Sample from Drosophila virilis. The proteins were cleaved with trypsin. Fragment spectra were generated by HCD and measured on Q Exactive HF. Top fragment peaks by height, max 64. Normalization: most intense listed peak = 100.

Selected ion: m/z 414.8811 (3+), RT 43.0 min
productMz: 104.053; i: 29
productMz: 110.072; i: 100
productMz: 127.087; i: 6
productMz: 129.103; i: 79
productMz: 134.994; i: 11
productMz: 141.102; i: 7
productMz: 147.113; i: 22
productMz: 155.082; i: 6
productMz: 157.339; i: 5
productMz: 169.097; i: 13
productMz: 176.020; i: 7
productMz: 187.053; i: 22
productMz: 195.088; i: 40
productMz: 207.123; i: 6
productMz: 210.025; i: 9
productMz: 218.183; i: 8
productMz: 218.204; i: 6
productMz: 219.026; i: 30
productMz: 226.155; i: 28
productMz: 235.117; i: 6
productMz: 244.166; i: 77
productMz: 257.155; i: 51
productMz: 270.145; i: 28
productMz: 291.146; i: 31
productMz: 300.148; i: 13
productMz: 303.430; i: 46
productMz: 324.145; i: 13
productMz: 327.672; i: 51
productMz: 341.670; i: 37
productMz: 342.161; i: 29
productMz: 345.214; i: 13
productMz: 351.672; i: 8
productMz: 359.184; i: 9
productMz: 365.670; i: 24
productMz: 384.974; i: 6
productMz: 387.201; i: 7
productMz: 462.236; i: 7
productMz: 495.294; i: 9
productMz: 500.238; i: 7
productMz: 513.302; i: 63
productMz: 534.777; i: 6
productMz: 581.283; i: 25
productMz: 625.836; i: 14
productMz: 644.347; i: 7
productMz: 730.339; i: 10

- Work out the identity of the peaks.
  - 104.053: immonium M
- 110.072: immonium H
- 129.103: y1-H2O
- 141.102: internal PA-CO
- 147.113: y1
- 169.097: internal PA
- 195.088: b2
- 226.155: y2-H2O
- 244.166: y2
- 257.155: y5++
- 270.145: internal PAT
- 291.146: b5-H2O++
- 300.148: b5++
- 324.145: b3-H2O
- 342.161: b3
- 345.214: y3
- 365.670: b6++
- 387.201: y7++
- 462.236: internal GFKE
- 495.294: y5-H2O
- 500.238: b9++
- 513.302: y5
- 581.283: b5-H2O
- 644.347: y6
- 730.339: b6

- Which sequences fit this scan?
  HGFKEMPATPK
P(correct): 99%

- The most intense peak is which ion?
  Ion immonium H is the peak at m/z 110.072: the immonium ion of histidine.